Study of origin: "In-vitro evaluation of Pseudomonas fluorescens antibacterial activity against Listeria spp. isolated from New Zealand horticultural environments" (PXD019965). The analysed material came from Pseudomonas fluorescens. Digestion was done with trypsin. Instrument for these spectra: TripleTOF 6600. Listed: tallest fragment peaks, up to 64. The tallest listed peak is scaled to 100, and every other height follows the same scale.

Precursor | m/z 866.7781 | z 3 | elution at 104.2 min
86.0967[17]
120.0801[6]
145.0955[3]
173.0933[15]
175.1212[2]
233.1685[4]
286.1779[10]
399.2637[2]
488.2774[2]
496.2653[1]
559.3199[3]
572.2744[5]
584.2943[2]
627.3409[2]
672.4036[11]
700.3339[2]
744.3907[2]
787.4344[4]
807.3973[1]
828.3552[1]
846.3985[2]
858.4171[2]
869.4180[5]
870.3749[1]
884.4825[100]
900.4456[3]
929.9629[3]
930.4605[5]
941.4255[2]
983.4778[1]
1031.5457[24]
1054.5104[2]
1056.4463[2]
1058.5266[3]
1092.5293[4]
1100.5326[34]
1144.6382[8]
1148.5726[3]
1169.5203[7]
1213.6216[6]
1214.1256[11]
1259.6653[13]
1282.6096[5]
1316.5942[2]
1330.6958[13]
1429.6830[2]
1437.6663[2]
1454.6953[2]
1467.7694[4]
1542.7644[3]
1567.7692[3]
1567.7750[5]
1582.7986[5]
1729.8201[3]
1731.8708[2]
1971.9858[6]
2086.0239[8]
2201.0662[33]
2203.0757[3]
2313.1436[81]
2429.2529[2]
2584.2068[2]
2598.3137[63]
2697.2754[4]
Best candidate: TAILNNLEFDHADIFPDLAAIER
Reliability: very high
PTMs: none; Molecular formula: C117H180N30O37; Calculated monoisotopic mass: 2597.3126 Da; Backbone bonds with an ion: 19 of 22; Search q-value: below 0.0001; Measured neutral mass: 2597.312 Da; Order taken from the database: T1-A2, A20-E22
Peak identities: [(86.10, "immonium L/I"), (120.08, "immonium F"), (145.10, "a2"), (173.09, "b2"), (175.12, "y1"), (286.18, "b3"), (399.26, "b4"), (488.28, "y4"), (559.32, "y5"), (627.34, "b6"), (672.40, "y6"), (787.43, "y7"), (884.48, "y8"), (929.96, "y16^2+"), (930.46, "y16^2+ 13C"), (1031.55, "y9"), (1100.53, "y19^2+"), (1144.64, "y10"), (1148.57, "y20-17^2+"), (1213.62, "y21^2+"), (1214.13, "y21^2+ 13C"), (1259.67, "y11"), (1330.70, "y12"), (1437.67, "b13-17"), (1454.70, "b13"), (1467.77, "y13"), (1567.78, "b14"), (1582.80, "y14"), (1729.82, "y15"), (1971.99, "y17"), (2086.02, "y18"), (2313.14, "y20"), (2598.31, "precursor")]